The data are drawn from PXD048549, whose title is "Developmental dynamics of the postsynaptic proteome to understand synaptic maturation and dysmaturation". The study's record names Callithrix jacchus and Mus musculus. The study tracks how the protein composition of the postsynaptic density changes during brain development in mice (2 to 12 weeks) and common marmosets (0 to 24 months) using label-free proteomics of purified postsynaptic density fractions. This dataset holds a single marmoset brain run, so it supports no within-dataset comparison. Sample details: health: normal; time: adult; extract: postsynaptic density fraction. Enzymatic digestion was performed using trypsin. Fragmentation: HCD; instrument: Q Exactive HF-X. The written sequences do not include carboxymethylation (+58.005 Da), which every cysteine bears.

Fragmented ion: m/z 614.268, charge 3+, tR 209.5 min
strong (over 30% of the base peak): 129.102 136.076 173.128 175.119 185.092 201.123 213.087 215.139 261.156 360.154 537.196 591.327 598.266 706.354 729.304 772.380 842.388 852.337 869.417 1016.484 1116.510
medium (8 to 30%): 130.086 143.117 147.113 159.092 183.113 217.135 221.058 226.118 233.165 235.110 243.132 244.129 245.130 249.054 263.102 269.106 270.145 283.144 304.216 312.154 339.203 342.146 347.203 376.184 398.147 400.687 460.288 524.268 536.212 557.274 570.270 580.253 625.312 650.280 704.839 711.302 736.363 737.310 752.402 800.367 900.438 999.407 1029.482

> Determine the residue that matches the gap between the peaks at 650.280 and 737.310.
Gap of 87.030 observed, consistent with residue mass 87.032 for serine (S).

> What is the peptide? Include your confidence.
MHESLMLFDSICN[+0.9840]NK, 0.95

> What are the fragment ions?
129.102 y(1)-H2O; 130.086 y(1)-NH3; 147.113 y(1); 244.129 y(2)-NH3; 261.156 y(2); 269.106 b(2); 360.154 y(6)-H2O++; 376.184 y(3); 398.147 b(3); 537.196 y(4); 570.270 a(5); 580.253 b(5)-H2O; 598.266 b(5); 650.280 y(5); 729.304 b(6); 737.310 y(6); 842.388 b(7); 852.337 y(7); 999.407 y(8)

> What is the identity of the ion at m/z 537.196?
m/z 537.196, ion y(4), the last 4 residues (CNNK), charge 1+.

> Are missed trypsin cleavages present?
None were missed.

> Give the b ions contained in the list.
b2, b3, b5, b6 and b7.

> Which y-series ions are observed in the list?
y1, y2, y3, y4, y5, y6, y7 and y8.